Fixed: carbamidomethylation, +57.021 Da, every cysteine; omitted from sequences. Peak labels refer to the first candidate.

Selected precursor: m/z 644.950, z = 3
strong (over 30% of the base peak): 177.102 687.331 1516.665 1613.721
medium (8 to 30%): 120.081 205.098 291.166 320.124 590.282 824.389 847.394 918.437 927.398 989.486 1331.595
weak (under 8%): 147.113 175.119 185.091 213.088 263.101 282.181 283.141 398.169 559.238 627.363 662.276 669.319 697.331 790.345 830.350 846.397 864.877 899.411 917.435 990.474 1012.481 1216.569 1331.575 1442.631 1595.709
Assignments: 147.113 is y1 +K | 291.166 is y3 +GS | 590.282 is y6 +PSD | 687.331 is y7 +P | 824.389 is y8 +H | 1216.569 is y11 +TYQ | 1331.595 is y12 +D | 1516.665 is y14 +GQ | 1613.721 is y15 +P | 864.877 is y16++ +D | 205.098 is b2 +GF | 320.124 is b3 +D | 669.319 is y7-H2O | 1442.631 is y13-NH3 | 1595.709 is y15-H2O | 177.102 is a2 | 185.091 is int PS | 213.088 is int DP | 263.101 is int FD | 283.141 is int PGQ | 398.169 is int DPGQ | 662.276 is int PGQDTY | 120.081 is immonium F
Candidate peptides: {"GFDPGQDTYQHPPSDGSK": "almost certain, 99%"}
Mods: none | Formula: C83H117N23O31 | Cleavages seen: 10 of 17 | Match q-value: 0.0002 | Precursor neutral mass: 1931.828 Da | Residues the ladder does not order: G1-F2, G5-Q6, T8-Q10, P13-D15, G16-S17

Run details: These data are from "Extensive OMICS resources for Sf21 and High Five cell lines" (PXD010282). Species in the dataset: Spodoptera frugiperda and Trichoplusia ni. Experimental condition: strain: High Five; material: cells; extract: tryptic peptides, high pH reversed-phase prefractionated; method: MaxQuant Andromeda peak list, HCD FTMS. Proteolysis: trypsin. Charge deconvolution was applied to those fragments whose charge was readable.